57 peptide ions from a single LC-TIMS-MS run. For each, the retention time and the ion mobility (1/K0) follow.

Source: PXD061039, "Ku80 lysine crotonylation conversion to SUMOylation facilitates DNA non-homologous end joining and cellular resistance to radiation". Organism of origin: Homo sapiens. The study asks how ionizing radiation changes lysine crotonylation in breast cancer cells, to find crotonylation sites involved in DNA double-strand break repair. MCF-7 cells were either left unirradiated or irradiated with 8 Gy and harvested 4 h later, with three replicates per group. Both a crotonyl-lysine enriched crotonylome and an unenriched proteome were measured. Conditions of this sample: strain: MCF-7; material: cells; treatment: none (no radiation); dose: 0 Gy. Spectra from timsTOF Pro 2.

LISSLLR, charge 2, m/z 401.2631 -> 1/K0 0.791, RT 34.4 min
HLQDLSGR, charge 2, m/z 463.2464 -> 1/K0 0.828, RT 12.8 min
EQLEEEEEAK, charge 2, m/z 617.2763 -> 1/K0 0.921, RT 13.8 min
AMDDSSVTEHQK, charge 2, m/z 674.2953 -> 1/K0 0.990, RT 11.4 min
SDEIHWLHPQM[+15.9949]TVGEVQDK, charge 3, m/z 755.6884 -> 1/K0 0.933, RT 41.2 min
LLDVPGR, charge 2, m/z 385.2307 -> 1/K0 0.768, RT 24.5 min
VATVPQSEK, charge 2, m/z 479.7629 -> 1/K0 0.833, RT 12.2 min
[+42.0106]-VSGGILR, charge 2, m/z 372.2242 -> 1/K0 0.740, RT 23.8 min
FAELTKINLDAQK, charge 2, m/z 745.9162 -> 1/K0 1.047, RT 44.3 min
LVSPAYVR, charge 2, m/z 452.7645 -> 1/K0 0.831, RT 26.5 min
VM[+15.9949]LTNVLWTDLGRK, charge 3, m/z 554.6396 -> 1/K0 0.847, RT 42.0 min
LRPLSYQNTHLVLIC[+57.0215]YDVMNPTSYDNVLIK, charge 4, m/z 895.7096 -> 1/K0 0.991, RT 53.5 min
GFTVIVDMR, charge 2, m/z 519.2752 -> 1/K0 0.871, RT 43.3 min
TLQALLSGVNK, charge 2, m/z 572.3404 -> 1/K0 0.937, RT 41.0 min
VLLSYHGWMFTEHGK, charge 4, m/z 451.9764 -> 1/K0 0.791, RT 39.4 min
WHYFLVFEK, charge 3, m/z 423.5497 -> 1/K0 0.806, RT 47.3 min
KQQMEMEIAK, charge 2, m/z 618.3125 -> 1/K0 0.932, RT 15.8 min
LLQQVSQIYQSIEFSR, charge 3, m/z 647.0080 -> 1/K0 0.919, RT 53.4 min
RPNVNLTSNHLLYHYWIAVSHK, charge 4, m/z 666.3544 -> 1/K0 0.915, RT 38.5 min
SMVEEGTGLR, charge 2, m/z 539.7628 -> 1/K0 0.849, RT 21.7 min
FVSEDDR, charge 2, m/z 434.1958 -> 1/K0 0.793, RT 12.6 min
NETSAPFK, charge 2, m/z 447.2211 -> 1/K0 0.790, RT 16.7 min
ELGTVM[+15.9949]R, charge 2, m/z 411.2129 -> 1/K0 0.767, RT 14.3 min
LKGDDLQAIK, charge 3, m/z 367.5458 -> 1/K0 0.730, RT 20.2 min
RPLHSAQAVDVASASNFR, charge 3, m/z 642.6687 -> 1/K0 0.954, RT 22.6 min
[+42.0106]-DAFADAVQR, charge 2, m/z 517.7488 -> 1/K0 0.856, RT 20.3 min
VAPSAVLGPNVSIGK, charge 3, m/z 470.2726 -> 1/K0 0.800, RT 34.8 min
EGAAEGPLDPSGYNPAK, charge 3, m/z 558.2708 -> 1/K0 0.818, RT 29.0 min
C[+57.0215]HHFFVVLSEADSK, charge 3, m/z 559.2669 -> 1/K0 0.820, RT 32.3 min
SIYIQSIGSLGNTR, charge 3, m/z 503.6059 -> 1/K0 0.790, RT 42.8 min
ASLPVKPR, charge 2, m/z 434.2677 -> 1/K0 0.798, RT 28.3 min
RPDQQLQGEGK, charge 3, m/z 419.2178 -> 1/K0 0.723, RT 10.8 min
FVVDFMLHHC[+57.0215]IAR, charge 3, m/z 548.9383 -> 1/K0 0.864, RT 42.7 min
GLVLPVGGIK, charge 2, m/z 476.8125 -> 1/K0 0.856, RT 44.9 min
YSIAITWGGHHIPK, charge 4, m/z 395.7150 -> 1/K0 0.736, RT 33.9 min
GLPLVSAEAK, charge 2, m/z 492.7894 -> 1/K0 0.866, RT 22.3 min
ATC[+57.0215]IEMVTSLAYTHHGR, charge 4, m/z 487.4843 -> 1/K0 0.796, RT 35.4 min
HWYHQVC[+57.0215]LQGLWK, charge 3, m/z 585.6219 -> 1/K0 0.875, RT 38.0 min
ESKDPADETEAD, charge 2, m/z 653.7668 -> 1/K0 0.913, RT 11.4 min
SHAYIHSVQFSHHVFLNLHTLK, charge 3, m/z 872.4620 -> 1/K0 1.115, RT 31.7 min
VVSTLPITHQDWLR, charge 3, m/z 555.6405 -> 1/K0 0.818, RT 42.0 min
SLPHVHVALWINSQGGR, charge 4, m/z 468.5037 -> 1/K0 0.828, RT 38.2 min
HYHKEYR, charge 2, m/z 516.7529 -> 1/K0 0.731, RT 12.3 min
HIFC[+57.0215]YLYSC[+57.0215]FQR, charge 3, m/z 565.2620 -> 1/K0 0.854, RT 44.3 min
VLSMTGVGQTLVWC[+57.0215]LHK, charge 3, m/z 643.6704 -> 1/K0 0.926, RT 50.6 min
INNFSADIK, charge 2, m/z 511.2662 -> 1/K0 0.841, RT 26.4 min
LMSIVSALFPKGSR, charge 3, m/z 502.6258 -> 1/K0 0.858, RT 51.9 min
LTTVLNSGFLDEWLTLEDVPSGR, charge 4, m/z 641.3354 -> 1/K0 0.940, RT 27.1 min
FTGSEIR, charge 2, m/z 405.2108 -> 1/K0 0.790, RT 16.7 min
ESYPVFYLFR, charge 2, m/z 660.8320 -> 1/K0 0.966, RT 56.6 min
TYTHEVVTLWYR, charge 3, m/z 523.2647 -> 1/K0 0.814, RT 38.6 min
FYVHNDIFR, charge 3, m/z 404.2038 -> 1/K0 0.771, RT 33.6 min
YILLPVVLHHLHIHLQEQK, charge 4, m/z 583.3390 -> 1/K0 0.892, RT 47.2 min
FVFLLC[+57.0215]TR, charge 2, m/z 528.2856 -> 1/K0 0.879, RT 51.0 min
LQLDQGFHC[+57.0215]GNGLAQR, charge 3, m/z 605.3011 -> 1/K0 0.867, RT 32.5 min
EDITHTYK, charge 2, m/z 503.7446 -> 1/K0 0.818, RT 13.0 min
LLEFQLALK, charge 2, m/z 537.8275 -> 1/K0 0.895, RT 51.4 min